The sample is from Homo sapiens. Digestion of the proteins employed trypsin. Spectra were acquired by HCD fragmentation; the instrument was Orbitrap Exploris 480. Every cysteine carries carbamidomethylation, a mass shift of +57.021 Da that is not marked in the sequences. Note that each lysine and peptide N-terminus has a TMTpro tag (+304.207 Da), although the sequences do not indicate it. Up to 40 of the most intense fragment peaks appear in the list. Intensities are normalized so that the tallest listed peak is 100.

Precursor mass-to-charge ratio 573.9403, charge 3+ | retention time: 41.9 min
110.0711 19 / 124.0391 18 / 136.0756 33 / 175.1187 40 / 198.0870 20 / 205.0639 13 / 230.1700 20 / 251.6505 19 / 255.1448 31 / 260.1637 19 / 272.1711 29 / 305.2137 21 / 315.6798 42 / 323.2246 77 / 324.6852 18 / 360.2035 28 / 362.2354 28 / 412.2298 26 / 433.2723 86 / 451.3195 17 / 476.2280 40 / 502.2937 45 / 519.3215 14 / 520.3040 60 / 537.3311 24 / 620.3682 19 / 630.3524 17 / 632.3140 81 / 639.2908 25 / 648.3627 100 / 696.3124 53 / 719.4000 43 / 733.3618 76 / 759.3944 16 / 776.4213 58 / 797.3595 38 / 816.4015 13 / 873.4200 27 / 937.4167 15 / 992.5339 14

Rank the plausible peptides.
GASQAGM(ox)TGYGM(ox)PR [confident]

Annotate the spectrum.
y1: 175.1187
y2: 272.1711
y4: 476.2280
y5: 639.2908
y6: 696.3124
y7: 797.3595
b1: 362.2354
b2: 433.2723
b3: 520.3040
b4: 648.3627
b5: 719.4000
b6: 776.4213
y2-NH3: 255.1448
y4-CH4SO: 412.2298
y6-CH4SO: 632.3140
y7-CH4SO: 733.3618
y9-CH4SO: 937.4167
b3-H2O: 502.2937
b4-H2O: 630.3524
b6-NH3: 759.3944
a4: 620.3682
internal GM(ox): 205.0639
immonium Y: 136.0756
cleaved tag: 305.2137

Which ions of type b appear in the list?
b1, b2, b3, b4, b5 and b6.

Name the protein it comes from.
Transgelin-2 (TAGLN2, P37802), residues 183 to 196; the same sequence is also encoded elsewhere (other genes: 1).